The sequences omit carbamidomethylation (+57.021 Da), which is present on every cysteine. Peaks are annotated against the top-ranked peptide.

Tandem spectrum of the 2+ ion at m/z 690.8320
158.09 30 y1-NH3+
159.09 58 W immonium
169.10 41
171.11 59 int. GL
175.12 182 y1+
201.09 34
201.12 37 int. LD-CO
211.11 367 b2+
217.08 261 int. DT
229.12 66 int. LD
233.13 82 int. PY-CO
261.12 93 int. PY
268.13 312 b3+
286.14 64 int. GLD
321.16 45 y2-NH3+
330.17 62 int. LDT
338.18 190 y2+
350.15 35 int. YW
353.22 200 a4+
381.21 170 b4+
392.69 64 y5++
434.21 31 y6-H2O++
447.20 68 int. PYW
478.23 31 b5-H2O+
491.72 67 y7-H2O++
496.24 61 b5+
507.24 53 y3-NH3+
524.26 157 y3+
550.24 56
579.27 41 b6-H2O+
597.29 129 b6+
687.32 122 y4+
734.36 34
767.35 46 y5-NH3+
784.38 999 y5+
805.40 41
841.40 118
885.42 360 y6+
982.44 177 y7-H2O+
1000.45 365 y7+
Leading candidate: IN(-nh3)GLDTPYWYR, medium, 75%

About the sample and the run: The study covers Alteromonas macleodii and Ruegeria pomeroyi DSS-3. Experimental condition: strain: DSS-3; material: cells; medium: acetate. Proteolysis was carried out with trypsin. For these measurements the instrument was Orbitrap Fusion.